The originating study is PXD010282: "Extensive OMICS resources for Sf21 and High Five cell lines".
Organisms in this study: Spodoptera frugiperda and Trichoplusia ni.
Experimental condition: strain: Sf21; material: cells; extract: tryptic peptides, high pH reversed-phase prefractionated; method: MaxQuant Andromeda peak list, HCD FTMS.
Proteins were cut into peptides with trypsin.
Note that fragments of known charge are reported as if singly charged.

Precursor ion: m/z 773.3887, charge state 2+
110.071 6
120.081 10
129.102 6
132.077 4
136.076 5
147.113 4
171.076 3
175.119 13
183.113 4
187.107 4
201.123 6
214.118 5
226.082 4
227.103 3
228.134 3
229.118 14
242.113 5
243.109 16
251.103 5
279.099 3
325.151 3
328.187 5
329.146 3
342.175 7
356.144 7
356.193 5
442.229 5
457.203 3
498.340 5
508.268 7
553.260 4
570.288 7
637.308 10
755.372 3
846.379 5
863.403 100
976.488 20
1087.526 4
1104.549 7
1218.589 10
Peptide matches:
1) LDVNQIPEEWFR - 99%
Formula: C71H104N18O21
Calculated mass: 1544.7623 Da
Share of listed intensity explained: 80%
Bonds covered: 8 of 11
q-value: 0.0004
Order taken from the database: L1-D2, P7-E8, W10-F11
Fragment assignments: {"y6": 863.403, "y7": 976.488, "int. NQ": 243.109, "b2": 229.118, "y1": 175.119, "imm. F": 120.081, "y4": 637.308, "y9": 1218.589, "y3": 508.268, "y8": 1104.549, "b5": 570.288, "int. VNQ": 342.175, "int. PEE": 356.144, "a2": 201.123, "b4": 442.229, "b3": 328.187, "int. NQI": 356.193, "int. VN": 214.118, "y6-NH3": 846.379, "b5-NH3": 553.260, "y8-NH3": 1087.526, "int. DVNQ": 457.203, "int. PE": 227.103, "int. DVN": 329.146}